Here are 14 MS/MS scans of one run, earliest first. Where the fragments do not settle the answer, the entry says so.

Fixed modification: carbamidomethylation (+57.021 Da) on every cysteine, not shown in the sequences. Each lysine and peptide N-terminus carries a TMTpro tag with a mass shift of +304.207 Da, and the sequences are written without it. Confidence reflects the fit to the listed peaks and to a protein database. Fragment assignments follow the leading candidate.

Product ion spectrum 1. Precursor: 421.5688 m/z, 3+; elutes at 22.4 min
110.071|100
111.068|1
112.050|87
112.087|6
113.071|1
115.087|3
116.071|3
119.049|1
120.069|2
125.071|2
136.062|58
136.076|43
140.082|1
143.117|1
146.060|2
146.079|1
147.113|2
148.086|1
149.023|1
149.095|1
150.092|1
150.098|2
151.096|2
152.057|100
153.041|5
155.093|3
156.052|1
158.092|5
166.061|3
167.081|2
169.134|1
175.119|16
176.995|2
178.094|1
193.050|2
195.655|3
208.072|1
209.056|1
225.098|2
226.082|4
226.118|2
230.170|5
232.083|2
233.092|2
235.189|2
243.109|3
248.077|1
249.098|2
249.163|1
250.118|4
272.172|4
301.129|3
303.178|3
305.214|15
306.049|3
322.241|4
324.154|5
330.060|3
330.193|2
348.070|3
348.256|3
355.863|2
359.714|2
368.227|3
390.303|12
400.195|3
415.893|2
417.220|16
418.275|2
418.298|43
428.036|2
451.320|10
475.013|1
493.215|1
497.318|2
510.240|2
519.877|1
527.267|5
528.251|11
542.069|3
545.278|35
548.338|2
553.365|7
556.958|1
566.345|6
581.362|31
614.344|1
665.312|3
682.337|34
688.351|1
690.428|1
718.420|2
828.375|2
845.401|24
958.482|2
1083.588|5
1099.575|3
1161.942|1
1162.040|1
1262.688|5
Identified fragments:
* 175.12 = y1
* 303.18 = y2
* 417.22 = y3
* 545.28 = y4
* 682.34 = y5
* 845.40 = y6
* 418.30 = b1
* 581.36 = b2
* 718.42 = b3
* 359.71 = b3++
* 158.09 = y1-NH3
* 400.20 = y3-NH3
* 527.27 = y4-H2O
* 528.25 = y4-NH3
* 665.31 = y5-NH3
* 828.38 = y6-NH3
* 390.30 = a1
* 553.37 = a2
* 690.43 = a3
* 415.89 = prec-NH3+++
* 1262.69 = prec
* 243.11 = int QN
* 301.13 = int YH
* 110.07 = imm H
* 112.09 = imm R-NH3
* 136.08 = imm Y
* 305.21 = whole tag
Interpretation: IYHQNQR
Estimated confidence: near certain, 99%

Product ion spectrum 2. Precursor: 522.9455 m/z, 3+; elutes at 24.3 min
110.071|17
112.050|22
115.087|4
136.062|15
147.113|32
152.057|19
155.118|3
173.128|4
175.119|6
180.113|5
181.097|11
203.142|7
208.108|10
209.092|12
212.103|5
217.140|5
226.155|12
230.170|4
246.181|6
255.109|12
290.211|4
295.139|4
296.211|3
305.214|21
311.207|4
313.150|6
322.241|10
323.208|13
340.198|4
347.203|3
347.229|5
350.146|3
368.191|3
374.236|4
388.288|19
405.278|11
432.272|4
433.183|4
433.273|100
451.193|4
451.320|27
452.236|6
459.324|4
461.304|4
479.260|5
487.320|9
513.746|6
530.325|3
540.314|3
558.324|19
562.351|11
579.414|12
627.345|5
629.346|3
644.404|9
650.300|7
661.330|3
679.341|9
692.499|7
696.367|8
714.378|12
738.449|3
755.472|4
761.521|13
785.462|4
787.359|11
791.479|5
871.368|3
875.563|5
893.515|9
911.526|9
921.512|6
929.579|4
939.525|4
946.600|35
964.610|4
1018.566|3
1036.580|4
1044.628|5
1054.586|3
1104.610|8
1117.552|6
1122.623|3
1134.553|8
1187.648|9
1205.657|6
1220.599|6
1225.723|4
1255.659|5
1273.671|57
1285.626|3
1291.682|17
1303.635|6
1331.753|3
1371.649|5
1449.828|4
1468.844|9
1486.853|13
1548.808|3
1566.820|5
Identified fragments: no assignments
Interpretation: unknown

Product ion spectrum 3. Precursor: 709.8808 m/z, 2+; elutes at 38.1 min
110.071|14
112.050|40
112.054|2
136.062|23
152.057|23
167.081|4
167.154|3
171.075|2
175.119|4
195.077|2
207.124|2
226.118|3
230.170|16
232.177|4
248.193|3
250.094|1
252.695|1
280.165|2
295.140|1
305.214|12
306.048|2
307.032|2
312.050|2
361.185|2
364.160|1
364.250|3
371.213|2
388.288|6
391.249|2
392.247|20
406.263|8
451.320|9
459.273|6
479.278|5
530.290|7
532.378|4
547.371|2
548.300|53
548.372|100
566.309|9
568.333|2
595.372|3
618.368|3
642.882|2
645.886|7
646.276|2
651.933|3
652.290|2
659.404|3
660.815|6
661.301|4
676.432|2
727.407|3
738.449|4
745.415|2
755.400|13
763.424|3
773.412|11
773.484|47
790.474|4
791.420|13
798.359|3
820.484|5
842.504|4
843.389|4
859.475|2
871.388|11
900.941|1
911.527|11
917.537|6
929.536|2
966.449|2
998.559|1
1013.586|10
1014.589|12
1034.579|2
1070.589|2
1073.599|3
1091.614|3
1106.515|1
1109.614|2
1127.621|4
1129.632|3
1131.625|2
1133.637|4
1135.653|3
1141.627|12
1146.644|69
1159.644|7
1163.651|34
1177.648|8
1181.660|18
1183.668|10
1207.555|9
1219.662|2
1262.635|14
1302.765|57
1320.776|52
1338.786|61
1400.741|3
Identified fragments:
* 451.32 = y1
* 548.37 = y2
* 676.43 = y3
* 773.48 = y4
* 392.25 = b1
* 479.28 = b2
* 646.28 = b3
* 871.39 = b5
* 659.40 = y3-NH3
* 842.50 = y5-H3PO4
* 929.54 = y6-H3PO4
* 548.30 = b3-H3PO4
* 773.41 = b5-H3PO4
* 364.25 = a1
* 843.39 = a5
* 305.21 = whole tag
Interpretation: SSS[Phospho]PQPK
Estimated confidence: near certain, 99%

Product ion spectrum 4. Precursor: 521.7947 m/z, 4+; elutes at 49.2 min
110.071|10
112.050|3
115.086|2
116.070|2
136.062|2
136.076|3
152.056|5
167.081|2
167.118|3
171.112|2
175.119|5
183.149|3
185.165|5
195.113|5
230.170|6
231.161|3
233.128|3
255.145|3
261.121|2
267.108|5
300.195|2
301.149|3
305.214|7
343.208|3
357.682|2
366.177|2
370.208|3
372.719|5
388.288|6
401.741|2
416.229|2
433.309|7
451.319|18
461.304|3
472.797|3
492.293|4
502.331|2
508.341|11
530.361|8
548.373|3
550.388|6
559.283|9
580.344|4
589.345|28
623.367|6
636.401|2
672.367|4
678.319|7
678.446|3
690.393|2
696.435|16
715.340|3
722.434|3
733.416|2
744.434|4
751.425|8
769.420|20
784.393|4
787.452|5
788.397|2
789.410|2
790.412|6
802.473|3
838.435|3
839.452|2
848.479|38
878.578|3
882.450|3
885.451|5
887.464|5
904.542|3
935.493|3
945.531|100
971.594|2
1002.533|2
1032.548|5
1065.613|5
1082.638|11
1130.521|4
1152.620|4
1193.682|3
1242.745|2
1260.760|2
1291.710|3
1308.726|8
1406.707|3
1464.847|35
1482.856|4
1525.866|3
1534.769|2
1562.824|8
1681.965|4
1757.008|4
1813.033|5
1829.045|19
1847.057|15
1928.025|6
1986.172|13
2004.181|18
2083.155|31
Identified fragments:
* 451.32 = y1
* 550.39 = y2
* 678.45 = y3
* 904.54 = y5
* 231.16 = b1++
* 744.43 = b4
* 372.72 = b4++
* 1406.71 = b9
* 1534.77 = b10
* 433.31 = y1-H2O
* 1242.75 = y8-H3PO4
* 1525.87 = y11-H3PO4
* 1082.64 = b7-H3PO4
* 1308.73 = b9-H3PO4
* 305.21 = whole tag
Interpretation: RPADIRS[Phospho]PEQVK
Estimated confidence: very likely, 90%

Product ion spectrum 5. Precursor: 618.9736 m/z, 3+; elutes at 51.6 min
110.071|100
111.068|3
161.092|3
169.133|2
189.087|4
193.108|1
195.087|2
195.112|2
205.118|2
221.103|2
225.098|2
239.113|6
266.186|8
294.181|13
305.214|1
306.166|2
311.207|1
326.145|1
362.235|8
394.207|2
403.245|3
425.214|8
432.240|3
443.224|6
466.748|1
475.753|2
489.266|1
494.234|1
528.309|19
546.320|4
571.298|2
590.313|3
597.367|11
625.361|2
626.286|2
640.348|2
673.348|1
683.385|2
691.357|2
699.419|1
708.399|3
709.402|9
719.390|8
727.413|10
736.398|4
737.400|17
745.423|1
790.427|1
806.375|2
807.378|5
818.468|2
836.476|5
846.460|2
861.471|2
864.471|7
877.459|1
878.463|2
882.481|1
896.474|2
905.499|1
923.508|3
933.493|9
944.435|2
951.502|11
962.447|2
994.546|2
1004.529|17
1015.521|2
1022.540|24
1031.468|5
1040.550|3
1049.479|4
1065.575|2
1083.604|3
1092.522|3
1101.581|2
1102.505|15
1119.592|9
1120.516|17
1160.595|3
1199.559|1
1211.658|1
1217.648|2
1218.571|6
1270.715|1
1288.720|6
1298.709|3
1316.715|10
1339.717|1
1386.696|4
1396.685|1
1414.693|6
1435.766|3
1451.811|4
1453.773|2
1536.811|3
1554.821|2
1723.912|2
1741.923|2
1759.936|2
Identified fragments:
* 205.12 = y2
* 306.17 = y3
* 443.22 = y4
* 736.40 = y7
* 362.24 = b1
* 626.29 = b3
* 425.21 = y4-H2O
* 528.31 = b3-H3PO4
* 625.36 = b4-H3PO4
* 806.38 = b5-H2O
* 432.24 = b6-H3PO4++
* 475.75 = b7-H3PO4++
* 294.18 = int PPV
* 326.15 = int THS
* 494.23 = int PTHSA
* 110.07 = imm H
* 305.21 = whole tag
Interpretation: GPS[Phospho]PTHSAPPVHTSV
Estimated confidence: very likely, 90%
Lower-ranked matches: GPSPT[Phospho]HSAPPVHTSV (long shot, 5%)

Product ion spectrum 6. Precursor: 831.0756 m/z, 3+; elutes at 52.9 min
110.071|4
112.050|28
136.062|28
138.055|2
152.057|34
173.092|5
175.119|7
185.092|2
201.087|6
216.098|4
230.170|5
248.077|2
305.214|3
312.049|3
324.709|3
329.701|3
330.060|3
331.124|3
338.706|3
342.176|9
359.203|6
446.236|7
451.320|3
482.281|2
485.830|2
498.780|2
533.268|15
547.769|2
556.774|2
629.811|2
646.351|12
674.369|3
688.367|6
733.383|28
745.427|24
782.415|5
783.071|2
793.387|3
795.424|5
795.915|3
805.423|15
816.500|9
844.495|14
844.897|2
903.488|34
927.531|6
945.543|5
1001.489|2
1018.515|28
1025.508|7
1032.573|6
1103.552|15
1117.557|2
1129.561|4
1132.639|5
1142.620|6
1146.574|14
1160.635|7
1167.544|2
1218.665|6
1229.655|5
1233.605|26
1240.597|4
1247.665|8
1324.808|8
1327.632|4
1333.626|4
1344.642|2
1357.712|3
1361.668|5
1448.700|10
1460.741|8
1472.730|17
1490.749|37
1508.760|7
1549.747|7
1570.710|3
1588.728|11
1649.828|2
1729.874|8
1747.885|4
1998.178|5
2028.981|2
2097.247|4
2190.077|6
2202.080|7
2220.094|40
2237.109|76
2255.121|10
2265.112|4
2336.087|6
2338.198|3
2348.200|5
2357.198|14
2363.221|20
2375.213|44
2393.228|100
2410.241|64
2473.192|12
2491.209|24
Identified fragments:
* 175.12 = y1
* 359.20 = y3
* 446.24 = y4
* 533.27 = y5
* 646.35 = y6
* 733.38 = y7
* 903.49 = y9
* 1018.52 = y10
* 1146.57 = y11
* 1233.61 = y12
* 1361.67 = y13
* 1448.70 = y14
* 1549.75 = y15
* 338.71 = b3++
* 629.81 = b8++
* 1588.73 = b11
* 342.18 = y3-NH3
* 1001.49 = y10-NH3
* 1344.64 = y13-NH3
* 329.70 = b3-H2O++
* 745.43 = b4-H3PO4
* 844.50 = b5-H3PO4
* 945.54 = b6-H3PO4
* 1025.51 = b6-H2O
* 1032.57 = b7-H3PO4
* 556.77 = b7-H2O++
* 1160.64 = b8-H3PO4
* 1240.60 = b8-H2O
* 1247.67 = b9-H3PO4
* 1327.63 = b9-H2O
* 688.37 = b10-H3PO4++
* 1490.75 = b11-H3PO4
* 1570.71 = b11-H2O
* 1747.89 = b14-H3PO4
* 2491.21 = prec
* 331.12 = int SQD
* 305.21 = whole tag
Interpretation: RQSS[Phospho]VTSQSQDVASLSSPSR
Estimated confidence: toss-up, 50%
Lower-ranked matches: RQS[Phospho]SVTSQSQDVASLSSPSR (toss-up, 50%)

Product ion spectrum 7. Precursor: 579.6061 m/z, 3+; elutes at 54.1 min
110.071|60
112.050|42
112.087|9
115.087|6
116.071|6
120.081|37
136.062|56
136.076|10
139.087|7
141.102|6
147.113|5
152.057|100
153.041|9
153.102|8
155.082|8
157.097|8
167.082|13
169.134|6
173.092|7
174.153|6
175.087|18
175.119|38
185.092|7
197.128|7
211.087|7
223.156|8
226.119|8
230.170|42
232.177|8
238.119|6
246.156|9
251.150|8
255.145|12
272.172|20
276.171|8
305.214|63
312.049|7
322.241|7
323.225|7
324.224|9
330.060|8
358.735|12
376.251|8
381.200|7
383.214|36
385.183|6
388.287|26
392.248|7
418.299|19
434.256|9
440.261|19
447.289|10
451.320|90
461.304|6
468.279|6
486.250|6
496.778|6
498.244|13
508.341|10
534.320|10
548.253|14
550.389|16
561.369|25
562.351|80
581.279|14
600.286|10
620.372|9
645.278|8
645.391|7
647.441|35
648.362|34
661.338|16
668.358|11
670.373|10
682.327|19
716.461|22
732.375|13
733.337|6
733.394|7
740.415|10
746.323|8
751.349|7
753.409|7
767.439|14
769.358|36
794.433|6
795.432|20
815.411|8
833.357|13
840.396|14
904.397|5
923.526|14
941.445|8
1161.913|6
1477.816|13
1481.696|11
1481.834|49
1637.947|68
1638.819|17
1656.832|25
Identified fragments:
* 175.12 = y1
* 246.16 = y2
* 383.21 = y3
* 498.24 = y4
* 645.28 = y5
* 746.32 = y6
* 833.36 = y7
* 904.40 = y8
* 548.25 = b1
* 661.34 = b2
* 732.38 = b3
* 581.28 = y5-CH4SO
* 682.33 = y6-CH4SO
* 769.36 = y7-CH4SO
* 840.40 = y8-CH4SO
* 941.45 = y9-CH4SO
* 815.41 = b4-H2O
* 110.07 = imm H
* 112.09 = imm R-NH3
* 136.08 = imm Y
* 305.21 = whole tag
Interpretation: Y[Phospho]LATASTM[Oxidation]DHAR
Estimated confidence: very likely, 85%

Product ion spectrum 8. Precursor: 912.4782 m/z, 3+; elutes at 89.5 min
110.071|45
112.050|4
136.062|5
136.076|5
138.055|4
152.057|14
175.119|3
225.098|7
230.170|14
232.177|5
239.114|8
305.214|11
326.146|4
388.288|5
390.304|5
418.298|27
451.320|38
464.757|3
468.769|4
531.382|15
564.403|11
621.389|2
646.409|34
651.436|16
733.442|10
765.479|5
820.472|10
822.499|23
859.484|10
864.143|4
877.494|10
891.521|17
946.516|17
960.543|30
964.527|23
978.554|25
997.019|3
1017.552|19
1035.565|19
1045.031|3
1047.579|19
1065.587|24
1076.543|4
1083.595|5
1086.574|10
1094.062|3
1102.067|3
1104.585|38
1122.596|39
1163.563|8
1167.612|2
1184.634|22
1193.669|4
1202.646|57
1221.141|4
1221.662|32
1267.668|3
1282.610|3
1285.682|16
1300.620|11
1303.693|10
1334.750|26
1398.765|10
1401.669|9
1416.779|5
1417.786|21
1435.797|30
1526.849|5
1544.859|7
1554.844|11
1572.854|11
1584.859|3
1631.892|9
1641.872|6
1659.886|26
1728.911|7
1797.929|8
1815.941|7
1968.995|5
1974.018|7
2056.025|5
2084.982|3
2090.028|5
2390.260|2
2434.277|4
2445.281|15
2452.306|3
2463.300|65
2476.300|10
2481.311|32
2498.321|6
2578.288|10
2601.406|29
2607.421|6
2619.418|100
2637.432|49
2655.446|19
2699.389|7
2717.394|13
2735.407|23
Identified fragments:
* 451.32 = y1
* 564.40 = y2
* 651.44 = y3
* 765.48 = y4
* 822.50 = y5
* 1163.56 = y8
* 1300.62 = y9
* 1401.67 = y10
* 418.30 = b1
* 531.38 = b2
* 646.41 = b3
* 733.44 = b4
* 820.47 = b5
* 877.49 = b6
* 964.53 = b7
* 1035.57 = b8
* 1122.60 = b9
* 1221.66 = b10
* 1334.75 = b11
* 1435.80 = b12
* 1572.85 = b13
* 1659.89 = b14
* 2084.98 = b18
* 891.52 = y6-H3PO4
* 978.55 = y7-H3PO4
* 1065.59 = y8-H3PO4
* 1202.65 = y9-H3PO4
* 1282.61 = y9-H2O
* 1303.69 = y10-H3PO4
* 1416.78 = y11-H3PO4
* 859.48 = b6-H2O
* 946.52 = b7-H2O
* 1017.55 = b8-H2O
* 1104.59 = b9-H2O
* 1417.79 = b12-H2O
* 1554.84 = b13-H2O
* 1641.87 = b14-H2O
* 1728.91 = b15-H2O
* 1815.94 = b16-H3PO4
* 1094.06 = b20-H3PO4++
* 390.30 = a1
* 1193.67 = a10
* 1544.86 = a13
* 1631.89 = a14
* 2735.41 = prec
* 225.10 = int HS
* 239.11 = int TH
* 326.15 = int THS
* 110.07 = imm H
* 305.21 = whole tag
Interpretation: LIDSSGSASVLTHSSS[Phospho]GNSLK
Estimated confidence: very likely, 95%

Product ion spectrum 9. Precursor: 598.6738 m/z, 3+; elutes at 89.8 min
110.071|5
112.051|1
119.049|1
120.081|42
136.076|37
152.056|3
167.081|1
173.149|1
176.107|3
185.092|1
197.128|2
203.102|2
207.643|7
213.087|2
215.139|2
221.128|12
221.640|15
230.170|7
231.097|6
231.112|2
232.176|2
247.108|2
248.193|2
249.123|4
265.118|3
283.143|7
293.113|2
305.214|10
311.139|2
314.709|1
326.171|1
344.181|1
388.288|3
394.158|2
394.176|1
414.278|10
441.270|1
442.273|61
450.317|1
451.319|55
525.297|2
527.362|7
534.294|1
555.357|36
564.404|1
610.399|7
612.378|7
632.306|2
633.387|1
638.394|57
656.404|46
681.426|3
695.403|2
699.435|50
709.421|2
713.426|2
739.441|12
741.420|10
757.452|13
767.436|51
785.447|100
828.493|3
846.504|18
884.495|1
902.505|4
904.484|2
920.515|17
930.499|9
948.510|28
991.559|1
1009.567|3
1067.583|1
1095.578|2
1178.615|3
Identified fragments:
* 451.32 = y1
* 699.44 = y3
* 846.50 = y4
* 1009.57 = y5
* 442.27 = b1
* 221.64 = b1++
* 555.36 = b2
* 656.40 = b3
* 785.45 = b4
* 948.51 = b5
* 1095.58 = b6
* 681.43 = y3-H2O
* 828.49 = y4-H2O
* 991.56 = y5-H2O
* 638.39 = b3-H2O
* 767.44 = b4-H2O
* 930.50 = b5-H2O
* 1178.62 = b7-H2O
* 414.28 = a1
* 527.36 = a2
* 757.45 = a4
* 920.52 = a5
* 1067.58 = a6
* 197.13 = int LT-H2O
* 203.10 = int TE-CO
* 213.09 = int TE-H2O
* 215.14 = int LT
* 221.13 = int FT-CO
* 231.10 = int TE
* 231.11 = int FT-H2O
* 249.12 = int FT
* 265.12 = int EY-CO
* 283.14 = int YF-CO
* 293.11 = int EY
* 311.14 = int YF
* 326.17 = int LTE-H2O
* 344.18 = int LTE
* 394.16 = int TEY
* 110.07 = imm H
* 120.08 = imm F
* 136.08 = imm Y
* 305.21 = whole tag
Interpretation: HLTEYFTFK
Estimated confidence: near certain, 99%

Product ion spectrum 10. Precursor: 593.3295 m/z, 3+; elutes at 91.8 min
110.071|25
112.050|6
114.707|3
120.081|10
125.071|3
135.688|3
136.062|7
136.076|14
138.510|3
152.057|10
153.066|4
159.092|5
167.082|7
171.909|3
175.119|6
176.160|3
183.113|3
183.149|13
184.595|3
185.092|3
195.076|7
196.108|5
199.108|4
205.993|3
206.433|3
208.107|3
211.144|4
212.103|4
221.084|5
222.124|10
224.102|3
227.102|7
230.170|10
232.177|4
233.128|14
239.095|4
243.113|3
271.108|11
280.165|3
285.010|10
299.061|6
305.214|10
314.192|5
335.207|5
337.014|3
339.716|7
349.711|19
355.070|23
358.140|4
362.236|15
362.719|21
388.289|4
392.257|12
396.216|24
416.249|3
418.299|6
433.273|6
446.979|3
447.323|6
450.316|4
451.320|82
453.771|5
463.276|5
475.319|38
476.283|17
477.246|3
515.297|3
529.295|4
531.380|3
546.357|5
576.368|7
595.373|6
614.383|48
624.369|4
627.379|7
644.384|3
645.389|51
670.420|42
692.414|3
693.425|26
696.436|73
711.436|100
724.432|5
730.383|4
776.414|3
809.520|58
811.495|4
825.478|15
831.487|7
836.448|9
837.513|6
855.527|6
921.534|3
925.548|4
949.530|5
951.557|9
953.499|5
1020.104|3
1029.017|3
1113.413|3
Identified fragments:
* 451.32 = y1
* 614.38 = y2
* 711.44 = y3
* 825.48 = y4
* 362.24 = b1
* 475.32 = b2
* 576.37 = b3
* 953.50 = b6
* 693.43 = y3-H2O
* 921.53 = y5-NH3
* 645.39 = b4-H3PO4
* 855.53 = b6-H3PO4
* 447.32 = a2
* 136.08 = imm Y
* 305.21 = whole tag
Interpretation: GLTS[Phospho]PINPYK
Estimated confidence: near certain, 99%

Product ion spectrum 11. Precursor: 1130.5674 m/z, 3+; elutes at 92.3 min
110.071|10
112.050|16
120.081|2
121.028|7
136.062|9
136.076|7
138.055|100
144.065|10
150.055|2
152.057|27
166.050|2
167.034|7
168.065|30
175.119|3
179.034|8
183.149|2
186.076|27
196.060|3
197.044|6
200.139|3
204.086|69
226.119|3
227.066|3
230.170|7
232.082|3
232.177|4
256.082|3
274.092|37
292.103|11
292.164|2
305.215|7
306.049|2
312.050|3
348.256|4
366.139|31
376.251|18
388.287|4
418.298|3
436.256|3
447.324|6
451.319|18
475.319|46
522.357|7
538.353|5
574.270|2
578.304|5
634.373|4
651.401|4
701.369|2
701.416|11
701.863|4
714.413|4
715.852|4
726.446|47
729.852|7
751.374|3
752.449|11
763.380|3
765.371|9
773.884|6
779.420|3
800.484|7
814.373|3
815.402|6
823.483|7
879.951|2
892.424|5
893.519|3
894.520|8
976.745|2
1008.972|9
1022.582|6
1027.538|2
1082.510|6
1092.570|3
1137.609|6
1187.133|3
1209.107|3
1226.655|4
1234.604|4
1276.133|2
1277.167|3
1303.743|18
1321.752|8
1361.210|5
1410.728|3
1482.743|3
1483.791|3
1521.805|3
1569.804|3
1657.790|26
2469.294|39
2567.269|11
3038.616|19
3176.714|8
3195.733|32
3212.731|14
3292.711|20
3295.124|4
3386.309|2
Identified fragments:
* 451.32 = y1
* 522.36 = y2
* 651.40 = y3
* 752.45 = y4
* 823.48 = y5
* 894.52 = y6
* 1022.58 = y7
* 1137.61 = y8
* 376.25 = b1
* 475.32 = b2
* 634.37 = y3-NH3
* 726.45 = b5-H3PO4
* 701.37 = b11-H3PO4++
* 348.26 = a1
* 447.32 = a2
* 305.22 = whole tag
Interpretation: AVPAT[Phospho]PPRTGS[Phospho]PLTVATGNDQAATEAK
Estimated confidence: long shot, 25%
Lower-ranked matches: AVPAT[Phospho]PPRTGSPLTVAT[Phospho]GNDQAATEAK (long shot, 25%); AVPAT[Phospho]PPRTGSPLT[Phospho]VATGNDQAATEAK (long shot, 15%); AVPATPPRTGS[Phospho]PLTVAT[Phospho]GNDQAATEAK (long shot, 10%)

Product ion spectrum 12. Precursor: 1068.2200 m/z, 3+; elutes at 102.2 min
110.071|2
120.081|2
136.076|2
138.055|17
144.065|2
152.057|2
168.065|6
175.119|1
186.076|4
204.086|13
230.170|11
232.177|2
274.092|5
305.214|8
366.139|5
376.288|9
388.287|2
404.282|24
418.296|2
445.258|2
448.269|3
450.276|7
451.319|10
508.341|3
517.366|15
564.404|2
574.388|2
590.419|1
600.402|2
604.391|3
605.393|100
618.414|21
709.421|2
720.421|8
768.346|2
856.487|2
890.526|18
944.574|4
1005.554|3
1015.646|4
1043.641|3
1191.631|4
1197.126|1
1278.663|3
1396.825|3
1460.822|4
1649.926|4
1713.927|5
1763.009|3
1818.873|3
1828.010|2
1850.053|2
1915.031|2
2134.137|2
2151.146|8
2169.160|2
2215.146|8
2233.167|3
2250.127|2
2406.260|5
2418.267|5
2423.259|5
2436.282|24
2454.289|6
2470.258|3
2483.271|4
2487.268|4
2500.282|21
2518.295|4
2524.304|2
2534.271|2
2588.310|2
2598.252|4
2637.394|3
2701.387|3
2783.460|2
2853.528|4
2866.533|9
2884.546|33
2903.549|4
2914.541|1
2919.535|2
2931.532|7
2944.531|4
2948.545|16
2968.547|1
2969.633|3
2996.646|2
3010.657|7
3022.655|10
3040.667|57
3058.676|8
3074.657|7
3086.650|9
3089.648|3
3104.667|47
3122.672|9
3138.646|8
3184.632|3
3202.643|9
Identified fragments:
* 451.32 = y1
* 508.34 = y2
* 605.39 = y3
* 720.42 = y4
* 890.53 = y6
* 1005.55 = y7
* 1191.63 = y8
* 1278.66 = y9
* 404.28 = b1
* 517.37 = b2
* 618.41 = b3
* 944.57 = b6
* 1043.64 = b7
* 1460.82 = b10
* 2598.25 = b20
* 2487.27 = y20-H3PO4
* 2588.31 = y21-H3PO4
* 2701.39 = y22-H3PO4
* 600.40 = b3-H2O
* 1396.83 = b10-CH4SO
* 1713.93 = b13-H3PO4
* 2215.15 = b17-H3PO4
* 2500.28 = b20-H3PO4
* 2534.27 = b20-CH4SO
* 376.29 = a1
* 590.42 = a3
* 1015.65 = a7
* 3202.64 = prec
* 305.21 = whole tag
Interpretation: VLTPTQVM[Oxidation]NRPSS[Phospho]ISWDGLDPGK
Estimated confidence: toss-up, 55%
Lower-ranked matches: VLTPTQVM[Oxidation]NRPS[Phospho]SISWDGLDPGK (toss-up, 40%)

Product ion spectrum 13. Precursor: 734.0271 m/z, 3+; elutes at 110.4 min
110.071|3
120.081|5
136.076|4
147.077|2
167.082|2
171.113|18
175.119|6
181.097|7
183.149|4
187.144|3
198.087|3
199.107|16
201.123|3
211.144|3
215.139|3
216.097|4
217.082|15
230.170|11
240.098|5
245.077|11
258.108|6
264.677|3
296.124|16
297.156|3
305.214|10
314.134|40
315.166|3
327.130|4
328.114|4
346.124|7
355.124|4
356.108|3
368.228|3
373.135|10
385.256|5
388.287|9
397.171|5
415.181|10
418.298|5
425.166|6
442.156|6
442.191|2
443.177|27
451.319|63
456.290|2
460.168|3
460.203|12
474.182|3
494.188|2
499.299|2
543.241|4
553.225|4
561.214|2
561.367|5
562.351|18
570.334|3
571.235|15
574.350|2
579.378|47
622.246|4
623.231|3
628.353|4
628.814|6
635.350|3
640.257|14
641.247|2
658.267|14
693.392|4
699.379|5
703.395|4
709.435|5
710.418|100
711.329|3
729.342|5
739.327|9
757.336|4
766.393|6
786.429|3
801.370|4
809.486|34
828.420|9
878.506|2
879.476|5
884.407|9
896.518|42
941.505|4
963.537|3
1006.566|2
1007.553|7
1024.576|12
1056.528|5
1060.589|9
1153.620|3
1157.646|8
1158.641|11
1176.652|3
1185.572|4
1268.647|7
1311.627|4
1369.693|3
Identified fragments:
* 175.12 = y1
* 385.26 = y3
* 456.29 = y4
* 570.33 = y5
* 699.38 = y6
* 828.42 = y7
* 941.51 = y8
* 1056.53 = y9
* 1185.57 = y10
* 801.37 = b4
* 368.23 = y3-NH3
* 574.35 = b3-H3PO4
* 703.40 = b4-H3PO4
* 884.41 = b5-H2O
* 305.21 = whole tag
Interpretation: SS[Phospho]LETLEDIEENAPLR
Estimated confidence: likely, 65%
Lower-ranked matches: S[Phospho]SLETLEDIEENAPLR (long shot, 20%)

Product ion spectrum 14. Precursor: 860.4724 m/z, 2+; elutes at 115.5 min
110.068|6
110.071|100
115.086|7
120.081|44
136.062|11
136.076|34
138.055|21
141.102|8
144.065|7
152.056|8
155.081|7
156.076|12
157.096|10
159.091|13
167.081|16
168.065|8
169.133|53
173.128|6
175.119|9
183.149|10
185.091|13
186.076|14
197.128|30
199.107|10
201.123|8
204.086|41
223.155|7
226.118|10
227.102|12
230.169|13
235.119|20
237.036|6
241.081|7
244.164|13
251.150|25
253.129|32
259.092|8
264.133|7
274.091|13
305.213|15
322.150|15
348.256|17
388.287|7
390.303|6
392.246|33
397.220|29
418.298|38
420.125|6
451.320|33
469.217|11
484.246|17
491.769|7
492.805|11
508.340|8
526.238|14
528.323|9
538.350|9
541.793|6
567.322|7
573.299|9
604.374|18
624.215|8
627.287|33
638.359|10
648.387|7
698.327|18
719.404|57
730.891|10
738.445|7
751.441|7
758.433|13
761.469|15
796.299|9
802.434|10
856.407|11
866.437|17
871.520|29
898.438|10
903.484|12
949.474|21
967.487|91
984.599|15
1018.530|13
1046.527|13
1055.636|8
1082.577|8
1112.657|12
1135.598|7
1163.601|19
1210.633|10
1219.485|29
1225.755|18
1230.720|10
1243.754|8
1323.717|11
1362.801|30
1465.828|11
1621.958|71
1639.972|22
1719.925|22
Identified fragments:
* 397.22 = y3
* 567.32 = y5
* 638.36 = y6
* 751.44 = y7
* 392.25 = b1
* 856.41 = b5
* 1082.58 = b7
* 1210.63 = b9
* 1323.72 = b10
* 730.89 = b11++
* 1230.72 = y12-H3PO4
* 758.43 = b5-H3PO4
* 871.52 = b6-H3PO4
* 984.60 = b7-H3PO4
* 1055.64 = b8-H3PO4
* 1135.60 = b8-H2O
* 1112.66 = b9-H3PO4
* 1362.80 = b11-H3PO4
* 738.45 = b12-H3PO4++
* 1719.93 = prec
* 110.07 = imm H
* 305.21 = whole tag
Interpretation: SPSS[Phospho]LLIAGLHLQ
Estimated confidence: toss-up, 50%
Lower-ranked matches: SPS[Phospho]SLLIAGLHLQ (toss-up, 45%)

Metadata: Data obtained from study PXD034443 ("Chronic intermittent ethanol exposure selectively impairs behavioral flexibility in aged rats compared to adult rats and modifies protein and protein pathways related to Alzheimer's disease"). This one is from Rattus norvegicus. Sample conditions: material: hippocampus; time: young adult (8 weeks old at start); extract: phosphopeptide enrichment; tmt mix: ethanol gavage and water gavage rats; fraction: 10. Peptides were generated by digestion with trypsin. Which instrument? Q Exactive HF.